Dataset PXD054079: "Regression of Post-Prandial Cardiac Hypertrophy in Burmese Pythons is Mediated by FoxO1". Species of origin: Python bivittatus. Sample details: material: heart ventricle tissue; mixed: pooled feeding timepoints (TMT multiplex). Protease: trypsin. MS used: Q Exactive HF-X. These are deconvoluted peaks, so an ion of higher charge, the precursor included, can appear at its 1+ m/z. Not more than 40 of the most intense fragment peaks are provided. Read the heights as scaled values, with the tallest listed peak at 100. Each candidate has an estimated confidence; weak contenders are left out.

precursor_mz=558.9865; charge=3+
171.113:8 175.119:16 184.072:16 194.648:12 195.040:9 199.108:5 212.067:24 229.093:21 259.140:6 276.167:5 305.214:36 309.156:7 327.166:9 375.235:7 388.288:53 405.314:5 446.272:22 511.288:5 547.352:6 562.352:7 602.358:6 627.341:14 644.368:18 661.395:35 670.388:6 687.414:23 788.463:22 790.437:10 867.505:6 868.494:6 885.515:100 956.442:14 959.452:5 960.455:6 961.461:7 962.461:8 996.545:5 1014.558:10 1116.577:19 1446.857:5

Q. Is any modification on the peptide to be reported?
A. Yes. The peptide carries the following: a TMTpro tag on K3.

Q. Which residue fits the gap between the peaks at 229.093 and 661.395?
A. The two peaks differ by 432.302; this matches lysine (K) with a TMTpro tag, residue mass 432.302.

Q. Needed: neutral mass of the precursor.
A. Using (m/z − 1.00728) × 3, the mass is 1673.938 Da.

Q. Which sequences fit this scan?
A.
#1 NNK(tmtpro)EPTQLAVTR (prob. 99%)

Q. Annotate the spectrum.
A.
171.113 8 int AV
175.119 16 y1
184.072 16 ?
194.648 12 ?
195.040 9 ?
199.108 5 int PT
212.067 24 b2-NH3
229.093 21 b2
259.140 6 y2-NH3
276.167 5 y2
305.214 36 intact tag
309.156 7 int PTQ-H2O
327.166 9 int PTQ
375.235 7 y3
388.288 53 ?
405.314 5 ?
446.272 22 y4
511.288 5 int PTQLA
547.352 6 int NK(tmtpro)
562.352 7 int K(tmtpro)E
602.358 6 ?
627.341 14 ?
644.368 18 b3-NH3
661.395 35 b3
670.388 6 y6-NH3
687.414 23 y6
788.463 22 y7
790.437 10 b4
867.505 6 y8-H2O
868.494 6 y8-NH3
885.515 100 y8
956.442 14 ?
959.452 5 ?
960.455 6 ?
961.461 7 ?
962.461 8 ?
996.545 5 y9-H2O
1014.558 10 y9
1116.577 19 ?
1446.857 5 y10

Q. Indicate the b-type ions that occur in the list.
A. b2, b3 and b4.

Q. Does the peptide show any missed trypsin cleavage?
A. 1 altogether: after K3.

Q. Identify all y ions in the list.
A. y1, y2, y3, y4, y6, y7, y8, y9 and y10.

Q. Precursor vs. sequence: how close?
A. m/z (calc) = 558.9868; error = -0.5 ppm.